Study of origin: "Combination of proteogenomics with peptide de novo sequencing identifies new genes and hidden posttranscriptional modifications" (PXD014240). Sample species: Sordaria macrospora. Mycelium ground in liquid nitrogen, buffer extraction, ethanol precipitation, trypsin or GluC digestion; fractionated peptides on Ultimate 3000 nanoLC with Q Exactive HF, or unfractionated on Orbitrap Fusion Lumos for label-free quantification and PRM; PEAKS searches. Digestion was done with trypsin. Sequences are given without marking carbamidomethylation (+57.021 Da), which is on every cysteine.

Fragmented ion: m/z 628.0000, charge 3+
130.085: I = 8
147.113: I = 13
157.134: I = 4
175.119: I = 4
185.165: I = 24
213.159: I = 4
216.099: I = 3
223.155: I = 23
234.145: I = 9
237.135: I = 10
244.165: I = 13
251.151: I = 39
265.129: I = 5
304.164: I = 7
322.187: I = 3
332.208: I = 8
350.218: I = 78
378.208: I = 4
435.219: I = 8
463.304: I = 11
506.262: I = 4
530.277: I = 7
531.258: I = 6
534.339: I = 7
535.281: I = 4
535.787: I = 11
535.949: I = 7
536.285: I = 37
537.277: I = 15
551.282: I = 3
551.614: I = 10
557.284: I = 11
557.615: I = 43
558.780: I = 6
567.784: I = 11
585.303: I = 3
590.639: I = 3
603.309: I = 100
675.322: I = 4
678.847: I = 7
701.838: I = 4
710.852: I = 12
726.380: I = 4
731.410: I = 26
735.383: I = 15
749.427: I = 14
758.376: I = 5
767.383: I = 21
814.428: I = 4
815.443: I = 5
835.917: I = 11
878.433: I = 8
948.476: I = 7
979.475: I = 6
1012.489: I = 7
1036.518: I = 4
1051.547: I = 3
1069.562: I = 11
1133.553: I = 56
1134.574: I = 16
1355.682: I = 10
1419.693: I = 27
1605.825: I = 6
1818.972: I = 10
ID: IVHLATNPGTM(ox)KPAGGSSK, 0.99
Calculated mass: 1880.9778 Da
Precursor mass error: +0.2 ppm
Intensity explained: 67%
Protein match: Uncharacterized protein (SMACR_00711, A0A8S8ZSX0)
Species: Sordaria macrospora
Precursor neutral mass: 1880.978 Da
Peptide ends: one end was not made by the enzyme
Order not fixed by the main ion series: I1-V2, T6-N7, G15-S17
Peaks accounted for: y7 603.31; b3 350.22; y12 1133.55; int(HL) 251.15; y15 1419.69; y8 731.41; a2 185.17; int(HL-CO) 223.16; b11-NH3 1134.57; b7 749.43; y1 147.11; b4 463.30; y12-CH4SO 1069.56; b11-NH3^2 567.78; y17^3 557.28; y15-CH4SO 1355.68; int(VH) 237.14; y2 234.15; y1-NH3 130.09; y5 435.22; b3-H2O 332.21; y9 878.43; b5 534.34; y10 979.48; y17-CH4SO 1605.83; y12-NH3^2 558.78; int(PGTM(ox)K) 531.26; y16-NH3^2 758.38; y6 506.26; y11 1036.52; b2 213.16; y15-NH3^2 701.84; int(TN) 216.10; y7-H2O 585.30; int(HLA) 322.19